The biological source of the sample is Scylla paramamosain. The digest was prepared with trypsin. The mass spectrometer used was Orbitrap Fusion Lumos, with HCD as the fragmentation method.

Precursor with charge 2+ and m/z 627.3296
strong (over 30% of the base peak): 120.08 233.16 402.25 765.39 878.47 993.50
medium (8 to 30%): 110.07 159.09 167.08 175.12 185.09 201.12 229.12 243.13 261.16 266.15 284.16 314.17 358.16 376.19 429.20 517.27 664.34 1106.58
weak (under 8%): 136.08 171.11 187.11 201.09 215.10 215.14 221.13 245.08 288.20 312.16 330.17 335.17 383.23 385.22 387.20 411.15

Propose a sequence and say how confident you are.
1. FLDITFDNIR, probability 99%

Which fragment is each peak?
mz,ion
120.08,immonium F
175.12,y1
201.12,LD-CO internal
215.14,IT internal
229.12,LD internal
233.16,a2
261.16,b2
288.20,y2
312.16,DIT-H2O internal
330.17,DIT internal
376.19,b3
385.22,y3-NH3
402.25,y3
517.27,y4
664.34,y5
765.39,y6
878.47,y7
993.50,y8
1106.58,y9

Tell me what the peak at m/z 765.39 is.
The peak at m/z 765.39 belongs to y6, i.e. the last 6 residues (TFDNIR), charge 1+.

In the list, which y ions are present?
y1, y2, y3, y4, y5, y6, y7, y8 and y9.